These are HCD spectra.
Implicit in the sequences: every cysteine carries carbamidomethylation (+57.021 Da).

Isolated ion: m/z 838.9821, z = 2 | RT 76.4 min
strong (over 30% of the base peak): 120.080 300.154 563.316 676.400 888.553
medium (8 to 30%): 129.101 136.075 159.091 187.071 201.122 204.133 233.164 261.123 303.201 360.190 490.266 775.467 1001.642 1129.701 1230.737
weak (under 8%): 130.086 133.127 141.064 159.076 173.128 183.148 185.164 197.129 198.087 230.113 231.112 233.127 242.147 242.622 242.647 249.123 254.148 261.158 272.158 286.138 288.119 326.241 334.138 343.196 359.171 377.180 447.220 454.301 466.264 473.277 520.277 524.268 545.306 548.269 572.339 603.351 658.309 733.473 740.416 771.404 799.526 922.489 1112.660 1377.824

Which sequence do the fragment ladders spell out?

Precursor (2+) at m/z 838.9821: neutral mass 1675.950 Da.

From the C-terminus, the y series, with water plus one proton (19.018) as its origin:
y2 204.133: +185.115 = maybe G + K; order not shown
y3 303.201: +99.068 = V
y4 466.264: +163.063 = Y
y5 563.316: +97.052 = P
y6 676.400: +113.084 = L/I
y7 775.467: +99.067 = V
y8 888.553: +113.086 = L/I
y9 1001.642: +113.089 = L/I
y10 1129.701: +128.059 = Q
y11 1230.737: +101.036 = T
MH+ minus the last y ion: 446.22 = a stretch of undetermined residues

b fragments, read from the N-terminus, starting with one proton (1.007):
b? 187.071: +186.064 = maybe W, or A + D, or E + G; order not shown
b? 300.154: +113.083 = L/I
b? 447.220: +147.066 = F
b? 548.269: +101.049 = T

Sequence with mass gaps: (186.064 Da)LFTQLLVLPYV(185.115 Da). L = Leu or Ile.

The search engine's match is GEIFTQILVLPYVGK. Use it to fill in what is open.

GE weighs 186.064, for the gap of 186.064.
GK weighs 185.116, for the gap of 185.115.
Calculated mass 1675.955 Da; observed 1675.950 Da.

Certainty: 99%
Fragment matches: 120.080 -> Imm-F, 129.101 -> y1-H2O, 130.086 -> y1-NH3, 136.075 -> Imm-Y, 159.076 -> a2, 187.071 -> b2, 204.133 -> y2, 230.113 -> int(TQ), 231.112 -> int(FT-H2O), 233.127 -> int(PY-CO), 233.164 -> int(IF-CO), 242.147 -> int(QI), 249.123 -> int(FT), 261.123 -> int(PY), 261.158 -> int(IF), 272.158 -> a3, 300.154 -> b3, 303.201 -> y3, 326.241 -> int(ILV), 343.196 -> int(TQI), 359.171 -> int(FTQ-H2O), 360.190 -> int(PYV), 377.180 -> int(FTQ), 447.220 -> b4, 454.301 -> int(QILV), 466.264 -> y4, 473.277 -> int(VLPY), 490.266 -> int(IFTQ), 520.277 -> a5, 548.269 -> b5, 563.316 -> y5, 676.400 -> y6, 771.404 -> b7-H2O, 775.467 -> y7, 888.553 -> y8, 1001.642 -> y9, 1112.660 -> y10-NH3, 1129.701 -> y10, 1230.737 -> y11